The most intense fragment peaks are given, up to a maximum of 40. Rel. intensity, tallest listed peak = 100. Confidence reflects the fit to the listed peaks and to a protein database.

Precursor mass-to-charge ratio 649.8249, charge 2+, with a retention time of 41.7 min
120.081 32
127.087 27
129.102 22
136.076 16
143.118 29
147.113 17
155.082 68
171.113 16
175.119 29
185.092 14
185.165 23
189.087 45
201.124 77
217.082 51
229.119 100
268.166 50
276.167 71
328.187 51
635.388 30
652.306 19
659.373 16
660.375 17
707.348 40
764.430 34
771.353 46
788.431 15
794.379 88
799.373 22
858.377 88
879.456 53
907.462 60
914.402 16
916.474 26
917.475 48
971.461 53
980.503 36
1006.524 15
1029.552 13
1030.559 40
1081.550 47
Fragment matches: {"immonium F": 120.081, "y1": 175.119, "a2": 201.124, "b2": 229.119, "b3": 328.187, "y7-CH4SO": 707.348, "y7": 771.353, "y8-CH4SO": 794.379, "y8": 858.377, "y9-CH4SO": 907.462, "y9": 971.461}
Peptide matches: {"N[Deamidated]IVLSGGSTM[Oxidation]FR": "80%"}
Precursor neutral mass: 1297.635 Da

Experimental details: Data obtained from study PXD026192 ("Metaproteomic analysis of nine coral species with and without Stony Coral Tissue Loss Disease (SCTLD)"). Recorded for this sample: organism: Pseudodiploria strigosa; material: coral nubbin (tissue with skeleton). The digesting enzyme was trypsin. The mass spectrometer used for acquisition was Orbitrap Fusion Lumos.